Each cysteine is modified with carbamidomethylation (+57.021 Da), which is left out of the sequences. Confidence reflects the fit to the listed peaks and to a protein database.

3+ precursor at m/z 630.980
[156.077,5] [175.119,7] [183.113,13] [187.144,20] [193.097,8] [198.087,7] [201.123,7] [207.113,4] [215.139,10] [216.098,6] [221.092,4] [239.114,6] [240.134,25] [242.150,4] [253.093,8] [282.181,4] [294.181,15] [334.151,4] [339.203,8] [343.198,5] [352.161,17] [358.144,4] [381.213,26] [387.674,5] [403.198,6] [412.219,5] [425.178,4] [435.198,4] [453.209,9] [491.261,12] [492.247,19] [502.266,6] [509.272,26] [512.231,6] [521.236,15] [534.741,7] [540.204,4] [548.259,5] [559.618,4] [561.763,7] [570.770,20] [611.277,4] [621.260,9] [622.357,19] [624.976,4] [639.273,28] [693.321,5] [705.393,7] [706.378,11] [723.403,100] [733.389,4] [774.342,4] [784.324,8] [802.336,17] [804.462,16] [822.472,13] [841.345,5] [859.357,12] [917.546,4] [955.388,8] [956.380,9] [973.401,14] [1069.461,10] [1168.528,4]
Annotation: 183.113 -> VT-H2O internal | 187.144 -> TI-CO internal | 193.097 -> YG-CO internal | 198.087 -> QS-H2O internal | 201.123 -> VT internal | 215.139 -> TI internal | 216.098 -> QS internal | 221.092 -> YG internal | 239.114 -> HT internal | 242.150 -> IQ internal | 253.093 -> DH internal | 294.181 -> y2+ | 334.151 -> b3-H2O+ | 343.198 -> TIQ internal | 352.161 -> b3+ | 381.213 -> y3+ | 425.178 -> HTGE internal | 435.198 -> b4-H2O+ | 453.209 -> b4+ | 491.261 -> y4-H2O+ | 492.247 -> y4-NH3+ | 509.272 -> y4+ | 559.618 -> y15+++ | 611.277 -> a6+ | 621.260 -> b6-H2O+ | 622.357 -> y5+ | 624.976 -> p-H2O+++ | 639.273 -> b6+ | 705.393 -> y6-H2O+ | 706.378 -> y6-NH3+ | 723.403 -> y6+ | 774.342 -> a7+ | 784.324 -> b7-H2O+ | 802.336 -> b7+ | 804.462 -> y7-H2O+ | 822.472 -> y7+ | 841.345 -> b8-H2O+ | 859.357 -> b8+ | 917.546 -> y8-H2O+ | 956.380 -> b9+ | 1069.461 -> b10+ | 1168.528 -> b11+
Top candidate: VDHTGEYGN[Ammonia-loss]LVTIQSFK
ID confidence: about even, 55%
Also possible: other, about even, 45%
Observed mass: 1889.918 Da

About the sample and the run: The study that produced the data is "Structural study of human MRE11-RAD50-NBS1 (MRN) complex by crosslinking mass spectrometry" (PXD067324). Species of origin: Homo sapiens. The sample: material: purified recombinant MRN complex with ATM and DNA; strain: Expi293F (expression host); treatment: BS3 crosslinking with 80 bp dsDNA, ATP and ATM; extract: in-gel trypsin digest. Proteolysis was carried out with trypsin. Mass spectrometer used: Orbitrap Exploris 480. Peaks come from MaxQuant's processed lists, in which most multiply charged fragments are given as 1+.